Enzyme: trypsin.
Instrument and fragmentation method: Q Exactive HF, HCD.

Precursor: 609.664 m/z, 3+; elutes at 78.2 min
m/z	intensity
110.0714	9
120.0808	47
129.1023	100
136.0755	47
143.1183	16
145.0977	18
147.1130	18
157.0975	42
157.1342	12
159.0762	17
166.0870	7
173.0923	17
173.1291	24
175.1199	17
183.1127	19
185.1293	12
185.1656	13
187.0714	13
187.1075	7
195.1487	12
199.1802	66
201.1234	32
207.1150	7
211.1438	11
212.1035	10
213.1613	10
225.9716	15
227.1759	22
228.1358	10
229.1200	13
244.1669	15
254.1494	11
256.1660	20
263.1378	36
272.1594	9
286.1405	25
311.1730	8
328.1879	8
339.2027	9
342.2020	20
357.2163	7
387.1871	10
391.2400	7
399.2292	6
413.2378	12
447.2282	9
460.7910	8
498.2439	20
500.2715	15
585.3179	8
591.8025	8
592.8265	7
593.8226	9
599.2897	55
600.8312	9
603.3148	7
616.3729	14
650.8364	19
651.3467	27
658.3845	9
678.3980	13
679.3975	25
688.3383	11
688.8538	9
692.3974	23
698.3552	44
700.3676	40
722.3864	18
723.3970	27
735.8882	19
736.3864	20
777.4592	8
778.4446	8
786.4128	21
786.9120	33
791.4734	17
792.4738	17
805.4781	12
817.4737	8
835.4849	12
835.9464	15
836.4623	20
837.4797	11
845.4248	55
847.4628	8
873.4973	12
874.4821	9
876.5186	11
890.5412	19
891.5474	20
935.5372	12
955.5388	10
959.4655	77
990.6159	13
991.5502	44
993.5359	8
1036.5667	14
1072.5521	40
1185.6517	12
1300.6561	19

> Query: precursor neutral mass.
First m/z − 1.00728, then × 3: 1825.970 Da.

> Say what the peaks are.
110.0714 = imm(H), 120.0808 = imm(F), 129.1023 = a2, 157.0975 = b2, 175.1199 = y1, 254.1494 = internal VTA-H2O, 256.1660 = b3, 272.1594 = internal VTA, 286.1405 = internal AVD, 328.1879 = internal VDL, 339.2027 = b4-H2O, 342.2020 = internal DLL, 357.2163 = b4, 387.1871 = internal TAVD, 498.2439 = y4, 599.2897 = y5, 650.8364 = y11++, 698.3552 = y6, 700.3676 = y12++, 735.8882 = y13++, 736.3864 = y13++ M+1, 786.4128 = y14++, 786.9120 = y14++ M+1, 835.9464 = y15++, 845.4248 = y7, 959.4655 = y8, 1072.5521 = y9, 1185.6517 = y10, 1300.6561 = y11

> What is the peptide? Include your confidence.
- GVVTAVDLLNFVTGHER: very strong